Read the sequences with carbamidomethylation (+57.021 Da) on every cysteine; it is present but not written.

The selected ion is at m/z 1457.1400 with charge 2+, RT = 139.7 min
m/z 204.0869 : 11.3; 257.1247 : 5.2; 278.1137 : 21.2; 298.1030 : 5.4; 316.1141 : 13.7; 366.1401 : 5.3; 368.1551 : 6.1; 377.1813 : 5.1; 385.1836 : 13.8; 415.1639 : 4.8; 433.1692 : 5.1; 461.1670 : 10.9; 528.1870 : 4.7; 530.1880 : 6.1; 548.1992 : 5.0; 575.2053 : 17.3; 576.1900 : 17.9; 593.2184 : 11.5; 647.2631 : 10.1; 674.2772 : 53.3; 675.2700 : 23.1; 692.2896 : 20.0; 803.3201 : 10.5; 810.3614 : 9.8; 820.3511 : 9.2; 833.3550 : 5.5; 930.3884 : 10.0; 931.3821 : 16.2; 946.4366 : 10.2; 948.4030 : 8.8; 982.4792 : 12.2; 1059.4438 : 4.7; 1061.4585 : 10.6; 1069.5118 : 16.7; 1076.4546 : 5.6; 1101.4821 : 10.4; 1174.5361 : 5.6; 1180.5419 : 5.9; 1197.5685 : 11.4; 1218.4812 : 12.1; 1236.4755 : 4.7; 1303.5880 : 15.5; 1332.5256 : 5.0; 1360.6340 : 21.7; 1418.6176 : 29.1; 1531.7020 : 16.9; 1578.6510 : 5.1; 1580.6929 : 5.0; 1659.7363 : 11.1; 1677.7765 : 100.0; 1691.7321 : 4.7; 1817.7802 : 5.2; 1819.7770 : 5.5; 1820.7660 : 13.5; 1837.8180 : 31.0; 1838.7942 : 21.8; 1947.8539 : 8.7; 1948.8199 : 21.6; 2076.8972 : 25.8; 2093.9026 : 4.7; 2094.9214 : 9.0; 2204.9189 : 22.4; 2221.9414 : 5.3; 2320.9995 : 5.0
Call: EGEYNVQQQCPGYYQSHLDLEDLQ (confidence 0.99)
PTMs: only the fixed ones | Chemical formula: C125H181N33O46S | Monoisotopic mass: 2912.2559 Da | Precursor mass error: +3.3 ppm | Matched intensity: 74% | Cleavages seen: 12 of 23 | Protein: Mucin-16 (MUC16, Q8WXI7) | Species: Homo sapiens | Measured neutral mass: 2912.265 Da | Stretches of unproven order: E1-E3, Y4-N5, G12-Y13, H17-Q24
Peak annotations:
- 982.48: y(8)
- 1069.51: y(9)
- 1197.57: y(10)
- 1360.63: y(11)
- 1580.69: y(13)
- 1677.78: y(14)
- 1837.82: y(15)
- 2093.90: y(17)
- 2221.94: y(18)
- 316.11: b(3)
- 593.22: b(5)
- 692.29: b(6)
- 820.35: b(7)
- 948.40: b(8)
- 1076.45: b(9)
- 1236.48: b(10)
- 1180.54: y(10)-NH3
- 1659.74: y(14)-H2O
- 1819.78: y(15)-H2O
- 1820.77: y(15)-NH3
- 1947.85: y(16)-H2O
- 1948.82: y(16)-NH3
- 2076.90: y(17)-NH3
- 2204.92: y(18)-NH3
- 298.10: b(3)-H2O
- 461.17: b(4)-H2O
- 575.21: b(5)-H2O
- 576.19: b(5)-NH3
- 674.28: b(6)-H2O
- 675.27: b(6)-NH3
- 803.32: b(7)-NH3
- 930.39: b(8)-H2O
- 931.38: b(8)-NH3
- 1059.44: b(9)-NH3
- 1218.48: b(10)-H2O
- 257.12: int QQ
- 278.11: int YN
- 377.18: int YNV
- 385.18: int QQQ
- 2094.92: y(17) M+1

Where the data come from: In terms of species, the sample is from Homo sapiens. Experimental condition: strain: OVISE; material: cultured cells; genotype: ARID1A mutant with tet-inducible wild-type ARID1A; treatment: doxycycline (ARID1A induction); dose: 1 µg/ml; time: 96 h; medium: RPMI 1640 with 10% fetal calf serum. The fragmentation method was HCD.